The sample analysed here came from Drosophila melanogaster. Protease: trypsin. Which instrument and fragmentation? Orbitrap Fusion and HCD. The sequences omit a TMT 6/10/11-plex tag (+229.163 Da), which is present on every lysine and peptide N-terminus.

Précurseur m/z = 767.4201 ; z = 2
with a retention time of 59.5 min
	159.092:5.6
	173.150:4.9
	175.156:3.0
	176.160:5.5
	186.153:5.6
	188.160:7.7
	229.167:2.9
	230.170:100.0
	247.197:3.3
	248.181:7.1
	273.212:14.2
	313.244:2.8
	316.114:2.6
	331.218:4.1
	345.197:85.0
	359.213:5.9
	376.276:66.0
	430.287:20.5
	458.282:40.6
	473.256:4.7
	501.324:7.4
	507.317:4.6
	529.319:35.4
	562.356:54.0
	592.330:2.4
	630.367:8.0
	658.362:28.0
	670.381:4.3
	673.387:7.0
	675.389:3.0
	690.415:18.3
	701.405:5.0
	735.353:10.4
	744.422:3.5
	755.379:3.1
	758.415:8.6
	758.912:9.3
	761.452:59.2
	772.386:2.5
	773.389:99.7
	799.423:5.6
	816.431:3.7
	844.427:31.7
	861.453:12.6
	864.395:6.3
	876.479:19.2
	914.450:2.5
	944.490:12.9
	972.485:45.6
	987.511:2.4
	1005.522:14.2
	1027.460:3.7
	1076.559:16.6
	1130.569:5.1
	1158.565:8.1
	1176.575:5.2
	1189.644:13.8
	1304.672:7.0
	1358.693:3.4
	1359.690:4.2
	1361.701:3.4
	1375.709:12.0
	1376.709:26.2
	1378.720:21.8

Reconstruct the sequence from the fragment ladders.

The precursor ion (m/z 767.4201, charge 2+) has a neutral mass of 1532.826 Da.

y ladder from the C-terminus, baseline water + proton = 19.018:
y1 376.276: +357.258 = K(+229.16)
y2 562.356: +186.080 = W
y3 690.415: +128.059 = Q
y4 761.452: +71.037 = A
y5 876.479: +115.027 = D
y6 1005.522: +129.043 = E
y7 1076.559: +71.037 = A
y8 1189.644: +113.085 = L/I
Remainder from the last y ion to MH+: 344.19 = D with the terminal +229.16

b series, read from the N-terminus, starting from a proton (1.007):
b1 345.197: +344.190 = D with the terminal +229.16
b2 458.282: +113.085 = L/I
b3 529.319: +71.037 = A
b4 658.362: +129.043 = E
b5 773.389: +115.027 = D
b6 844.427: +71.038 = A
b7 972.485: +128.058 = Q
b8 1158.565: +186.080 = W
Gap from the last b ion to MH+ - H2O: 357.26 = K(+229.16)

Matched to DLAEDAQWK, 1532.824 Da calc. The steps do not tell L from I, so the letters chosen there are not shown by the ladders.

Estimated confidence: 0.99
Ion assignments: 376.276: y1, 562.356: y2, 690.415: y3, 761.452: y4, 876.479: y5, 1005.522: y6, 1076.559: y7, 1189.644: y8, 345.197: b1, 458.282: b2, 529.319: b3, 658.362: b4, 773.389: b5, 844.427: b6, 972.485: b7, 1158.565: b8, 673.387: y3-NH3, 744.422: y4-NH3, 987.511: y6-H2O, 755.379: b5-H2O, 430.287: a2, 501.324: a3, 630.367: a4, 816.431: a6, 944.490: a7, 1130.569: a8, 758.415: prec-H2O^2+, 758.912: prec-NH3^2+, 316.114: int. AED, 159.092: Imm-W, 230.170: intact tag